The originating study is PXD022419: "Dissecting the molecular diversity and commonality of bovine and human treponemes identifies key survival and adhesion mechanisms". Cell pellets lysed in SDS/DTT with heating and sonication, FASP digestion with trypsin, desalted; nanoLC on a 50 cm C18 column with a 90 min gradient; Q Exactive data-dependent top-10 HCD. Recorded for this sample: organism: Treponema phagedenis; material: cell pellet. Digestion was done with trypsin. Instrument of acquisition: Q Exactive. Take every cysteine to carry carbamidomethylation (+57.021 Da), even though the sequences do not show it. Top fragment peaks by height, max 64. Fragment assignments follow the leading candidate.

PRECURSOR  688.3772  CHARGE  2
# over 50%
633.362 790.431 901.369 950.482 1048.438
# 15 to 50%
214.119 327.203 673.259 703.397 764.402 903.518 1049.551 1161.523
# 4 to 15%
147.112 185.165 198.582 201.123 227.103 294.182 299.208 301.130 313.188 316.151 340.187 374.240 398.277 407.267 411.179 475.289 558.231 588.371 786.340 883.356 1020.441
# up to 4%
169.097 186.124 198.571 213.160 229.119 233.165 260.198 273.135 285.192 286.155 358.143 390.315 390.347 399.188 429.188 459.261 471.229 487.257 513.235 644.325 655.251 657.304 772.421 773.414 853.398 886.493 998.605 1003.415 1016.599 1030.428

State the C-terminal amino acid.
Lysine, K.

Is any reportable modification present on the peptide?
None.

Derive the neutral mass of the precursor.
Mass (neutral) 1374.740 Da, computed as (m/z − 1.00728) × 2.

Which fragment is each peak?
y1 147.112
a3 186.124
b3 214.119
y2 294.182
a4 299.208
b4 327.203
int(PEI) 340.187
int(MPE) 358.143
y3 407.267
int(MPEI) 471.229
int(PEIF) 487.257
y5 633.362
y6 764.402
y7 950.482
y8 1049.551

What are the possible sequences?
- GGVLVWMPEIFK, 0.99
Apparently also in the isolation window: HYQEDLDFLLSDLTNLK, 3+, precursor 688.68. Ions: y2 260.198, b2 301.130, y3 374.240, b3 429.188, y4 475.289, b4 558.231, y5 588.371, b5 673.259, y6 703.397, b6 786.340, y7 790.431, b7 901.369, y8 903.518, y9 1016.599, b8 1048.438, b9 1161.523